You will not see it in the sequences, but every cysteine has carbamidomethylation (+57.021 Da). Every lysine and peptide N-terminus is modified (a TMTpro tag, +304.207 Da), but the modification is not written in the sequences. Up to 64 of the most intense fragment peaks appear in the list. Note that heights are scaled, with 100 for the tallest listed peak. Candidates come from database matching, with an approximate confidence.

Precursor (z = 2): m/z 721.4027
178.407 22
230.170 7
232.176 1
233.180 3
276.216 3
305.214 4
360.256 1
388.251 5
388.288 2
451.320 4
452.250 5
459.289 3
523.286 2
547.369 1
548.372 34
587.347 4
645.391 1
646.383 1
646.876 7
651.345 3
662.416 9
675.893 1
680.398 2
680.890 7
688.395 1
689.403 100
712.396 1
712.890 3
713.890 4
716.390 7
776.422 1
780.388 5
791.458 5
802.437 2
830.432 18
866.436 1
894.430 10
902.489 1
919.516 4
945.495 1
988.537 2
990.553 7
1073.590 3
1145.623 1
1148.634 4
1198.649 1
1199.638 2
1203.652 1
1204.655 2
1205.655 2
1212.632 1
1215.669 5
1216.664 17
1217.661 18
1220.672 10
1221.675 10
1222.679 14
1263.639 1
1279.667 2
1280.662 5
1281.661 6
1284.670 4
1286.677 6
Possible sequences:
1. M[Oxidation]AQENPK [99%]
Formula: C49[13C]14H106N12[15N]4O19S; Theoretical neutral mass: 1440.7892 Da; Error: +1.1 ppm; Explained intensity: 55%; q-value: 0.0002; Order not fixed by the main ion series: none
Fragment assignments:
305.214,intact tag
451.320,y1+
452.250,b1+
459.289,b2-CH4SO+
523.286,b2+
548.372,y2+
587.347,b3-CH4SO+
645.391,y3-NH3+
651.345,b3+
662.416,y3+
689.403,prec-CH4SO++
712.396,prec-H2O++
712.890,prec-NH3++
716.390,b4-CH4SO+
780.388,b4+
791.458,y4+
830.432,b5-CH4SO+
866.436,a5+
894.430,b5+
902.489,y5-NH3+
919.516,y5+
990.553,y6+

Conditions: This one is from Homo sapiens. The protease here was trypsin. Peptides were fragmented with HCD and the spectra were recorded on Orbitrap Fusion Lumos.